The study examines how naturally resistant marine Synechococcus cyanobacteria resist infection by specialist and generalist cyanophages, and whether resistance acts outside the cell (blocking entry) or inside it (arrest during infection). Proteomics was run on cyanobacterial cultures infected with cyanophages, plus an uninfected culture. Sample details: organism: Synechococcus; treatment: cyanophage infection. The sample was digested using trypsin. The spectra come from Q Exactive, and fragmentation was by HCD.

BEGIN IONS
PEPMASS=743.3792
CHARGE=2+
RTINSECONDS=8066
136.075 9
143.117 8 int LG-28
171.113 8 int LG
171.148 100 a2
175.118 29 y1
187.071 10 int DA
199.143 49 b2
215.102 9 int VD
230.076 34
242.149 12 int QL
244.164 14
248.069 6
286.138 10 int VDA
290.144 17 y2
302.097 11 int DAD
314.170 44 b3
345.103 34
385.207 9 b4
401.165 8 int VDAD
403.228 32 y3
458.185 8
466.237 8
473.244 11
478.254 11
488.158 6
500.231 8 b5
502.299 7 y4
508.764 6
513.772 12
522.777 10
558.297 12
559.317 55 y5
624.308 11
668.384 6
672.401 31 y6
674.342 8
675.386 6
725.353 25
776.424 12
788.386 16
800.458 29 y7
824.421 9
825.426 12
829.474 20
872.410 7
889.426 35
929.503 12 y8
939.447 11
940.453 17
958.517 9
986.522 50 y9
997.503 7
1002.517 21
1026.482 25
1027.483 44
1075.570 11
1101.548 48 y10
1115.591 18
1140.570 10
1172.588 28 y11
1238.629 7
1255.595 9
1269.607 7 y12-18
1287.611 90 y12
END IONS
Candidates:
  VVDADGEQLGVIDR - 0.99
Modifications: none
Molecular formula: C62H104N18O24
Backbone bonds with an ion: 12 of 13
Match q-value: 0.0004